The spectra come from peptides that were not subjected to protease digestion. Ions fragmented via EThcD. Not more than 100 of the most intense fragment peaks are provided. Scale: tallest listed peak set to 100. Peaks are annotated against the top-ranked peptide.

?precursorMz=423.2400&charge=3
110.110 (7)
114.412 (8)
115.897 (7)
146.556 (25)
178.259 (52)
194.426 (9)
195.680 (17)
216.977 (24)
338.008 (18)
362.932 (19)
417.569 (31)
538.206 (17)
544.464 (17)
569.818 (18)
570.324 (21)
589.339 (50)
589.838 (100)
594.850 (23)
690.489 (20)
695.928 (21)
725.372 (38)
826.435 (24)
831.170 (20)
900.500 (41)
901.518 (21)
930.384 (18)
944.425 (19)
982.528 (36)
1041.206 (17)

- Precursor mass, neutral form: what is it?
  1266.698 Da, found by subtracting 1.00728 from the m/z and multiplying the difference by 3.

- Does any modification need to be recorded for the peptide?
  No reportable modification.

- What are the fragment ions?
  * 417.569 = precursor-NH3+++
* 569.818 = c(10)++
* 570.324 = c(10)++ M+1
* 725.372 = c(7)
* 826.435 = c(8)
* 900.500 = z(8)
* 982.528 = c(9)

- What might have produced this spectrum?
  #1 HTIAPMGTRRK (0.99)

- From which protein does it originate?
  Kelch-like protein 20 (KLHL20, Q9Y2M5), residues 488 to 498.

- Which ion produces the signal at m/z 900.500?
  m/z: 900.500 | Ion: z(8) | Description: the last 8 residues (APMGTRRK), charge 1+

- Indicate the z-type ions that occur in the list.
  z8.

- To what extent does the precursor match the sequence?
  The calculated m/z is 423.2399, so the error is +0.2 ppm.